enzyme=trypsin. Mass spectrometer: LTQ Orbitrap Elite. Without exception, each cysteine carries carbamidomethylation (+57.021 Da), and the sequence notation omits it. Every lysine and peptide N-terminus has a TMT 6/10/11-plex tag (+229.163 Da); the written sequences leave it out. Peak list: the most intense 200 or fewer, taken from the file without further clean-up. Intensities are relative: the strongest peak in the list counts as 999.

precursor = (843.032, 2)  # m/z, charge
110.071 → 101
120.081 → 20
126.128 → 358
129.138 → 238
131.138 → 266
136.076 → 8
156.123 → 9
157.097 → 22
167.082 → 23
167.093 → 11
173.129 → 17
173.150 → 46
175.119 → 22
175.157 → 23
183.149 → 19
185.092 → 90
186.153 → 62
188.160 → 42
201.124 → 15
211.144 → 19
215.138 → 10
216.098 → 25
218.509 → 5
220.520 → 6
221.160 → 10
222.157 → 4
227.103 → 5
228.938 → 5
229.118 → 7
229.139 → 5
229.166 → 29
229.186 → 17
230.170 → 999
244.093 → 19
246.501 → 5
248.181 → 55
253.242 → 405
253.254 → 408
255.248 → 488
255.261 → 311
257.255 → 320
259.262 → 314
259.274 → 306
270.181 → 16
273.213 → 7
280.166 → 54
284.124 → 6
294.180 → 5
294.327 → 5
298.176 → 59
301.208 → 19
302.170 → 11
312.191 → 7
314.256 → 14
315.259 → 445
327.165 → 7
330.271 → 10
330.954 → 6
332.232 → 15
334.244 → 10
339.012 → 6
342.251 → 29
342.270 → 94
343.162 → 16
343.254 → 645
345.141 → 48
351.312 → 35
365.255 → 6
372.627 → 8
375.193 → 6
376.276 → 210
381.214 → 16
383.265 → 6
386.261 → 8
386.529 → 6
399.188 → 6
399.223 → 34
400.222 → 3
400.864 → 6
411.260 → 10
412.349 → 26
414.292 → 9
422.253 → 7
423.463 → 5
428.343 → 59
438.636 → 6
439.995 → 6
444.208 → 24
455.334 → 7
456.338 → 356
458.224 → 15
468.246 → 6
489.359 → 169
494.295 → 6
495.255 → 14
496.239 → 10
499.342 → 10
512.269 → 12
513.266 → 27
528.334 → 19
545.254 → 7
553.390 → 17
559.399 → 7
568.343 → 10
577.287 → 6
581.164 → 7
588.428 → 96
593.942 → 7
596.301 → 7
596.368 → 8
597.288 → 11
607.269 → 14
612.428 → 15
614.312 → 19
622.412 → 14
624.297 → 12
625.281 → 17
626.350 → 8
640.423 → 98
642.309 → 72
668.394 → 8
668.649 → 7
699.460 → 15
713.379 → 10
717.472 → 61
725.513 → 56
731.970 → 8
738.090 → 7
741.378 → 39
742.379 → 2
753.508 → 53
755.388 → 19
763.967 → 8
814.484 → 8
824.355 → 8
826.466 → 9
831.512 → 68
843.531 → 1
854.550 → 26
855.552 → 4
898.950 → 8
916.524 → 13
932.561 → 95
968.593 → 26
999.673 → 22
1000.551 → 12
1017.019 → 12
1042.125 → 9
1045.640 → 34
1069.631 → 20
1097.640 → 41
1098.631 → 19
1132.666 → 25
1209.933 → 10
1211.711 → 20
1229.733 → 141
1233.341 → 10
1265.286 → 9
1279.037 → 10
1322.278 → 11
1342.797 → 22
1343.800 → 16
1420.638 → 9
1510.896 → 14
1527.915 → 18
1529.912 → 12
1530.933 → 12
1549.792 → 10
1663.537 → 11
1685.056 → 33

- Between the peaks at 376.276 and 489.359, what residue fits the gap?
  That is a gap of 113.083, so it matches leucine or isoleucine (L/I) (residue mass 113.084).

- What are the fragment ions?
  y1 +K = 376.276, y2 +L = 489.359, y3 +V = 588.428, y4 +E = 717.472, y5 +N = 831.512, y6 +T = 932.561, y7 +I = 1045.640, y9 +PS = 1229.733, b1 +I = 343.254, b2 +L = 456.338, b3 +P = 553.390, b4 +S = 640.423, b5 +I = 753.508, b6 +T = 854.550, b7 +N = 968.593, b8 +E = 1097.640, y4-H2O = 699.460, y5-NH3 = 814.484, y9-H2O = 1211.711, b4-H2O = 622.412, a1 = 315.259, a2 = 428.343, a4 = 612.428, a5 = 725.513, precursor = 1685.056, internal LPS-H2O = 280.166, internal LPS = 298.176, internal SIT = 302.170, internal NEV = 343.162, internal TNE = 345.141, internal PSIT = 399.223, internal LPSI = 411.260, internal TNEV = 444.208, internal ITNE = 458.224, internal PSITN = 513.266, internal PSITNE = 642.309, cleaved tag = 230.170, tag reporter = 126.128, tag reporter = 129.138, tag reporter = 131.138, b6 isotope = 855.552

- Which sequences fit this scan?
  ILPSITNEVLK
Confidence: 99%

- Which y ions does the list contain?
  y1, y2, y3, y4, y5, y6, y7 and y9.

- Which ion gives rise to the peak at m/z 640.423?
  Peak at m/z 640.423, assigned b4: the first 4 residues (ILPS), charge 1+.